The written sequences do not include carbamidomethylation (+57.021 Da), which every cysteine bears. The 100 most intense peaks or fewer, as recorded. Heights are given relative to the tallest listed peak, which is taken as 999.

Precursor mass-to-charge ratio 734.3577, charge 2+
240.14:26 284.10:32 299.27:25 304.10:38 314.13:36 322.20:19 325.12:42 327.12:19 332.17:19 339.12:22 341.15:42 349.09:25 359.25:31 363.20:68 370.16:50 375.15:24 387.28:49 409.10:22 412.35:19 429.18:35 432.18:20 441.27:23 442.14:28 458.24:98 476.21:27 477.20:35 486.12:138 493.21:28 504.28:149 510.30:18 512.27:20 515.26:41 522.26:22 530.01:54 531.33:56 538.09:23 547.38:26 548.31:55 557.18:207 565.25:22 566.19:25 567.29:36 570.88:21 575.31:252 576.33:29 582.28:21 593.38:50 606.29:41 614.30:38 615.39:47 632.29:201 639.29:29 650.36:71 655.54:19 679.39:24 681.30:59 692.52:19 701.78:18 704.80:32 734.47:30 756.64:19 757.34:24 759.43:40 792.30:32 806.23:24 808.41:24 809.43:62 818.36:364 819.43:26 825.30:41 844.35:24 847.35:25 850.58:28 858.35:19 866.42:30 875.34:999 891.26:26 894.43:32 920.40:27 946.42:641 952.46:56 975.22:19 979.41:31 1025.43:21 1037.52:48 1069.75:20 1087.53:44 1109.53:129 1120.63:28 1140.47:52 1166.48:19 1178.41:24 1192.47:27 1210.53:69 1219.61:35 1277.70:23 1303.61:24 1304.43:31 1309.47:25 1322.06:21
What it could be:
1. GTVTYAGPDGSVSEK, high, 99%
Mods: none
Theoretical neutral mass: 1466.6889 Da
Precursor mass error: +8.1 ppm
Intensity explained: 56%
Backbone bonds with an ion: 7 of 14
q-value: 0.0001
Neutral mass: 1466.701 Da
Residues whose order the peaks leave open: G1-V3, P8-D9, G10-V12, S13-K15
Peaks accounted for:
y3 +SEK 363.20
y6 +GSV 606.29
y8 +PD 818.36
y9 +G 875.34
y10 +A 946.42
y11 +Y 1109.53
y12 +T 1210.53
b4 359.25
b5 +Y 522.26
b6 +A 593.38
b7 +G 650.36
y5-18 531.33
b3-18 240.14
b4-18 341.15
b5-18 504.28
b6-18 575.31
b7-18 632.29
b9-18 844.35
b12-18 1087.53
b14-18 1303.61
a6 565.25
b6-18 isotope 576.33
y8 isotope 819.43

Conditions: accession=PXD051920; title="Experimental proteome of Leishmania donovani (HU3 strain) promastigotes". The sample originates from Leishmania donovani. Recorded for this sample: strain: HU3; material: promastigote cells; time: mid-logarithmic growth phase; medium: RPMI with 10% fetal bovine serum and hemin. Digested with trypsin. Mass spectrometer used: LTQ Orbitrap Velos. Low-resolution MS/MS; allow 0.5 m/z on fragment masses.